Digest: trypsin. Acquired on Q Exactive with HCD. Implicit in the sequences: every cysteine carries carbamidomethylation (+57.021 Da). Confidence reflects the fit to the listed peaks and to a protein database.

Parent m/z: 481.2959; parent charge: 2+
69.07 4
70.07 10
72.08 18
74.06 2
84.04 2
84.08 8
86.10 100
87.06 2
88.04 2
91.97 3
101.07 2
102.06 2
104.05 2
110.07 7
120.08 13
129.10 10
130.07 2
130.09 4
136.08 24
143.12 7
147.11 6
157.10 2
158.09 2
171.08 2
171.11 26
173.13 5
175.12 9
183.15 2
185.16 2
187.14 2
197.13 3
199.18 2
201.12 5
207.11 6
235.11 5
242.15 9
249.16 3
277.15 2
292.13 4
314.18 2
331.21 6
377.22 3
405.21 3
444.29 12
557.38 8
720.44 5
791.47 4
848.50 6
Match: IGAYIIGVR
Reliability: 0.99
Next best: none found
PTMs: none; Molecular formula: C45H76N12O11; Monoisotopic mass: 960.5757 Da; Mass error: +1.7 ppm; Neutral mass: 960.577 Da
Marked peaks:
* 175.12 = y1
* 331.21 = y3
* 444.29 = y4
* 557.38 = y5
* 720.44 = y6
* 791.47 = y7
* 848.50 = y8
* 171.11 = b2
* 242.15 = b3
* 405.21 = b4
* 158.09 = y1-NH3
* 314.18 = y3-NH3
* 143.12 = a2
* 377.22 = a4
* 129.10 = int GV-CO
* 157.10 = int GV
* 207.11 = int AY-CO
* 235.11 = int AY
* 249.16 = int YI-CO
* 277.15 = int YI
* 292.13 = int GAY
* 72.08 = V immonium
* 86.10 = L/I immonium
* 136.08 = Y immonium